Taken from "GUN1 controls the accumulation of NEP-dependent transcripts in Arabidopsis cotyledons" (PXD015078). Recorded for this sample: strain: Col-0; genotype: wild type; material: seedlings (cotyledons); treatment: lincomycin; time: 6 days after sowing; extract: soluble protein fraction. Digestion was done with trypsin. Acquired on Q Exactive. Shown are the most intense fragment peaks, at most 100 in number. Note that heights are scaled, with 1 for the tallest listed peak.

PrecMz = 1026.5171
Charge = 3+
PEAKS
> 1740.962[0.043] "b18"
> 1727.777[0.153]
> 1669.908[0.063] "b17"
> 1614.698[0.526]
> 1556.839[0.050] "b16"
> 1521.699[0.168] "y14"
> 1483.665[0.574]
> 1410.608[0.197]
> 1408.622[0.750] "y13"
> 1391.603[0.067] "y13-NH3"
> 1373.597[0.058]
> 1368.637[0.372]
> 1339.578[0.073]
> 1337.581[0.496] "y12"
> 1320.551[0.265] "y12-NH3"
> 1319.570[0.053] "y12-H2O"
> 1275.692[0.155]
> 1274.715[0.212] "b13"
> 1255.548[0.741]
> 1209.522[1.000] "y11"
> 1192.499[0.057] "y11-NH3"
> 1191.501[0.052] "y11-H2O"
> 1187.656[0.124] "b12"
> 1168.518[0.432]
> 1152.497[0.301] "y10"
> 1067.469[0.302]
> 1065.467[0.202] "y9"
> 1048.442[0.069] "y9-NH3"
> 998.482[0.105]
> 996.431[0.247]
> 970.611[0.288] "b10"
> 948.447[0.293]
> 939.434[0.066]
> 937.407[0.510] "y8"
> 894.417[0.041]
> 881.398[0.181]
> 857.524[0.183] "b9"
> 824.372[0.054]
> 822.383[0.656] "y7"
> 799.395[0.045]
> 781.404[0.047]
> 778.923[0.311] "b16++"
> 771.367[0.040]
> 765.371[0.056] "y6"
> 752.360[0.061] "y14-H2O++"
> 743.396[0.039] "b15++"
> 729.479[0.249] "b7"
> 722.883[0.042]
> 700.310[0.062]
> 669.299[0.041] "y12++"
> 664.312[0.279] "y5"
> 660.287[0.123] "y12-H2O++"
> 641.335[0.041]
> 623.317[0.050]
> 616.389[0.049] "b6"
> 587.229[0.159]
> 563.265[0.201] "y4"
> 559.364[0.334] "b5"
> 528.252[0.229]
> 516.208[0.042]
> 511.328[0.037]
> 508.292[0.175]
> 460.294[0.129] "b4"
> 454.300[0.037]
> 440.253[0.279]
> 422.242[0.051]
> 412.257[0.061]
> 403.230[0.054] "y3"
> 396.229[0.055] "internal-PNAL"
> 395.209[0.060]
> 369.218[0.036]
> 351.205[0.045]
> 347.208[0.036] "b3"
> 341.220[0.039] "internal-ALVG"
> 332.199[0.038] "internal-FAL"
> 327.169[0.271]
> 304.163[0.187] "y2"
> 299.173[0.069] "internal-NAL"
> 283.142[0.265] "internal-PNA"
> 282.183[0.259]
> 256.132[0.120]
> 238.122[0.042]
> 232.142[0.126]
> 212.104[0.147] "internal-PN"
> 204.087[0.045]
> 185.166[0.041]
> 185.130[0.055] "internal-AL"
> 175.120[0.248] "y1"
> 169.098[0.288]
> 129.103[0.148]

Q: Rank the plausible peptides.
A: KFALVGIGAIGC[Carbamidomethyl]SPNALAQGSQDGTTC[Carbamidomethyl]VER
Confidence: confident, 99%